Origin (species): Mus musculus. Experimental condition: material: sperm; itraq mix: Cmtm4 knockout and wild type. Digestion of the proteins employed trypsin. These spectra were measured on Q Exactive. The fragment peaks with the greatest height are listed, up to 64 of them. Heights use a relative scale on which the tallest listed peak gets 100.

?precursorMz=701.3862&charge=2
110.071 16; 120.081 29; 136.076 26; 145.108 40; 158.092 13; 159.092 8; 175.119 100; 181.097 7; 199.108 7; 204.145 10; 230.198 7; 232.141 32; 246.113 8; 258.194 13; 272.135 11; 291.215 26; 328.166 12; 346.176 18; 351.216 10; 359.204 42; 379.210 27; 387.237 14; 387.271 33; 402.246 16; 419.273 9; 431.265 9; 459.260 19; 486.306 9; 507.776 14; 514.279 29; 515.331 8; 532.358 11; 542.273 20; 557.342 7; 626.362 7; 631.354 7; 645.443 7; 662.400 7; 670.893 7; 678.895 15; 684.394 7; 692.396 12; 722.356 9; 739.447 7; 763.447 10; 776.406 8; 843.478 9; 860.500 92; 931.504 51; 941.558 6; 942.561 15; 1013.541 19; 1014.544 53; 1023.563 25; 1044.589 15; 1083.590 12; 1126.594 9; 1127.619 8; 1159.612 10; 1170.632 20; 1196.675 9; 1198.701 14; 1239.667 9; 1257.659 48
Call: (itraq4)-SFYPTFLINR
Estimated confidence: 0.99
Other possibilities: nothing close
Modifications: an iTRAQ 4-plex tag on the N-terminus
Formula: C65[13C]3H100N15[15N]O16
Share of listed intensity explained: 50%
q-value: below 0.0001
Taxon: Mus musculus
Peak assignments: 120.081 F immonium, 136.076 Y immonium, 145.108 intact tag, 158.092 y1-NH3, 175.119 y1, 181.097 int PT-H2O, 199.108 int PT, 204.145 a1, 232.141 b1, 272.135 y2-NH3, 328.166 int PTF-H2O, 346.176 int PTF, 351.216 a2, 379.210 b2, 402.246 y3, 459.260 int PTFL, 514.279 a3, 515.331 y4, 542.273 b3, 662.400 y5, 763.447 y6, 843.478 y7-NH3, 860.500 y7, 1023.563 y8, 1170.632 y9